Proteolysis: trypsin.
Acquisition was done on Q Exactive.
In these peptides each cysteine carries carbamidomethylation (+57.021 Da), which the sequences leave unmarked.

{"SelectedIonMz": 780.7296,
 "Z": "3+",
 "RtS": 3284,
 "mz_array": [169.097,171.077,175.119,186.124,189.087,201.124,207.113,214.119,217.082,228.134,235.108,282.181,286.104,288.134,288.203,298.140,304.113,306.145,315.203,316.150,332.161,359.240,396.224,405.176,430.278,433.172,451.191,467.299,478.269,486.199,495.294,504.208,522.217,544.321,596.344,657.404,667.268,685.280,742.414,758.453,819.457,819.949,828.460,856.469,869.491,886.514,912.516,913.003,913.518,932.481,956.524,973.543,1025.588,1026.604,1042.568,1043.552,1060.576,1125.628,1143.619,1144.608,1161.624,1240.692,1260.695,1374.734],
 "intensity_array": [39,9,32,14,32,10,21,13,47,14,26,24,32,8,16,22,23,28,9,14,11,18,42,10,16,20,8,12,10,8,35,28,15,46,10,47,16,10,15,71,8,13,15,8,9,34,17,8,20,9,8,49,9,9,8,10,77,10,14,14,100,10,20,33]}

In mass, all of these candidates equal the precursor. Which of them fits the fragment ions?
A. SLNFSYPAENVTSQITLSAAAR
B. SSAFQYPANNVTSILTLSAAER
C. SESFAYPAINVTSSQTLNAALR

C fits best. Matched b and y ions by option: 2 for A, 3 for B and 18 for C.

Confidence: 0.99
Labelled peaks:
175.119 y1
288.203 y2
359.240 y3
430.278 y4
544.321 y5
657.404 y6
758.453 y7
886.514 y8
973.543 y9
1060.576 y10
1161.624 y11
1260.695 y12
1374.734 y13
828.460 y16(2+)
217.082 b2
304.113 b3
522.217 b5
685.280 b6
869.491 y8-NH3
956.524 y9-NH3
478.269 y9-H2O(2+)
1042.568 y10-H2O
1043.552 y10-NH3
1143.619 y11-H2O
819.457 y16-H2O(2+)
819.949 y16-NH3(2+)
286.104 b3-H2O
433.172 b4-H2O
504.208 b5-H2O
667.268 b6-H2O
189.087 a2
169.097 PA internal
186.124 NV-CO internal
201.124 VT internal
207.113 SF-CO internal
214.119 NV internal
228.134 IN internal
235.108 SF internal
282.181 PAI internal
288.134 SFA-H2O internal
306.145 SFA internal
332.161 AYP internal
396.224 PAIN internal
495.294 PAINV internal
596.344 PAINVT internal